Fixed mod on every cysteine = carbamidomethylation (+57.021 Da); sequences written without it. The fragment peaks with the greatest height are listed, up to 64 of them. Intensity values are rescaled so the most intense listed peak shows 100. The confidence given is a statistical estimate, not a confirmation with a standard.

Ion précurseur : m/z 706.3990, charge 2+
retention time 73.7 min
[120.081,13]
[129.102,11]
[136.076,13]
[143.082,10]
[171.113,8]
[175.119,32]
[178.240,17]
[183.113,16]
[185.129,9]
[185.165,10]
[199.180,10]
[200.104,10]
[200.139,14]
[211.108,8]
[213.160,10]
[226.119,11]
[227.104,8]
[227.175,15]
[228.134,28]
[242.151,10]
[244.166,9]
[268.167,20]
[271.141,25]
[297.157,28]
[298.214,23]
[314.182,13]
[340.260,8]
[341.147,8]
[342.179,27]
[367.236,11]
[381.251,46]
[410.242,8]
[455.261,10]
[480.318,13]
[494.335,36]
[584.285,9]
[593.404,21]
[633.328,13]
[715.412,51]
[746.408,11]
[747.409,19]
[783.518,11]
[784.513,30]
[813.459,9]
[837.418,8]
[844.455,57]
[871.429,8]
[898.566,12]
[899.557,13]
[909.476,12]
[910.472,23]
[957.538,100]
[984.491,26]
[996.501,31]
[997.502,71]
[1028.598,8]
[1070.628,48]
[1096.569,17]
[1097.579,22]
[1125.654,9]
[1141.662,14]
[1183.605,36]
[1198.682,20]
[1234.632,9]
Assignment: AAAGAILEGQELLR
Reliability: 0.50
Could also be: AAAGALLEGQELLR, 0.50
These differ only by I and L, which have the same mass.
Measured neutral mass: 1410.783 Da
Labelled peaks (top candidate): 143.082: b2, 175.119: y1, 200.104: internal-AAG, 242.151: internal-GAI, 271.141: b4, 298.214: internal-AIL, 314.182: a5, 342.179: b5, 455.261: b6, 715.412: y6, 844.455: y7, 957.538: y8, 1070.628: y9, 1141.662: y10, 1198.682: y11
Likely co-fragmented peptide: AGVSVSYLSEIER (2+), giving 228.134: b3, 746.408: y6, 909.476: y7, 996.501: y8

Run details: Organism(s): Moorella thermoacetica ATCC 39073. The protease here was trypsin. Acquisition: HCD on Orbitrap Fusion Lumos.